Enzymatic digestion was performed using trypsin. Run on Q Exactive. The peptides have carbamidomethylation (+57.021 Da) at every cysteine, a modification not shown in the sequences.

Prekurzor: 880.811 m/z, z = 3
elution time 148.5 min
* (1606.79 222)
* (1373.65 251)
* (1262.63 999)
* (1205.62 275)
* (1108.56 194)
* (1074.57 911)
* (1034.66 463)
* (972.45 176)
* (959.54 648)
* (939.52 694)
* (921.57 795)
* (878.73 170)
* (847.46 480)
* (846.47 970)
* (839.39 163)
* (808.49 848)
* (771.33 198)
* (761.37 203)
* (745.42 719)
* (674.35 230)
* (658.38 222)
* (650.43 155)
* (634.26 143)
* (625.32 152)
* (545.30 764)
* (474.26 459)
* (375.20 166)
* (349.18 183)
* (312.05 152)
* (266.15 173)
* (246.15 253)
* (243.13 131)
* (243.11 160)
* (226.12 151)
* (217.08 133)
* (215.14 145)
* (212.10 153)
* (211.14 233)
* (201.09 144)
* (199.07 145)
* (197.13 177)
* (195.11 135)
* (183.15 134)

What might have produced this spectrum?
TAVKPTPIILTDQGMDLTSLAVEAR 0.99

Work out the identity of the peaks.
183.15 int(PI-CO)
197.13 int(LT-H2O)
199.07 int(TD-H2O)
201.09 int(EA)
211.14 int(PI)
215.14 int(LT)
217.08 int(TD)
246.15 y2
375.20 y3
474.26 y4
545.30 y5
658.38 y6
745.42 y7
808.49 b8
846.47 y8
921.57 b9
959.54 y9
1034.66 b10
1074.57 y10
1205.62 y11
1262.63 y12
1373.65 y13-NH3

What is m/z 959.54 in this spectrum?
m/z: 959.54 | Ion: y9 | Description: the last 9 residues (LTSLAVEAR), charge 1+

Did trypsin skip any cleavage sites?
Zero missed sites.

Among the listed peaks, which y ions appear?
y2, y3, y4, y5, y6, y7, y8, y9, y10, y11 and y12.

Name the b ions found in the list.
b8, b9 and b10.